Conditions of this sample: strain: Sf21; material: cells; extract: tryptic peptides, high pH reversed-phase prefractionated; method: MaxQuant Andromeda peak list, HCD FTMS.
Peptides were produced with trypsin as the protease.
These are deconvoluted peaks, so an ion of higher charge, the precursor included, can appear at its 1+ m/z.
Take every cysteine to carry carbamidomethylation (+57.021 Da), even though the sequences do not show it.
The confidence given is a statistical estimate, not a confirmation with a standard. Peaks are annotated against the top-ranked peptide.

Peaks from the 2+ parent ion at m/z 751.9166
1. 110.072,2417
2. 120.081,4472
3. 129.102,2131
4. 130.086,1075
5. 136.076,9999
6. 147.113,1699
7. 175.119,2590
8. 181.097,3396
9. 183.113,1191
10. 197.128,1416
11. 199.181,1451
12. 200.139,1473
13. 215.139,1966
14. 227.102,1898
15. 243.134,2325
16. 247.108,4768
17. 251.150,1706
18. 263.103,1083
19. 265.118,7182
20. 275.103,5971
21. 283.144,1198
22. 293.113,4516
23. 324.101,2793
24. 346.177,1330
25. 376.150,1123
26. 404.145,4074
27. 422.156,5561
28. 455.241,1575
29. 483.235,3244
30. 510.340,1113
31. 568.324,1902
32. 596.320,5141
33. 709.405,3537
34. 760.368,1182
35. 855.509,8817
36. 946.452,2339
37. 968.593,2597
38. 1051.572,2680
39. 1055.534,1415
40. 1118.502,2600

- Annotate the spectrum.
  110.072 imm(H)
120.081 imm(F)
129.102 y1-H2O
130.086 y1-NH3
136.076 imm(Y)
147.113 y1
215.139 EI-CO internal
243.134 EI internal
251.150 HL internal
265.118 a2
275.103 b2-H2O
293.113 b2
346.177 PTF internal
404.145 b3-H2O
422.156 b3
483.235 PTFH internal
510.340 y4
596.320 PTFHL internal
709.405 PTFHLL internal
855.509 y7
968.593 y8

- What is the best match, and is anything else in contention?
  EYEIIPTFHLLK - firm, 99%

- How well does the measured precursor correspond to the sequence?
  Calculated m/z 751.9163 implies an error of +0.4 ppm.

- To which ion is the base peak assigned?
  The m/z 136.076 peak is imm(Y), meaning the immonium ion of tyrosine.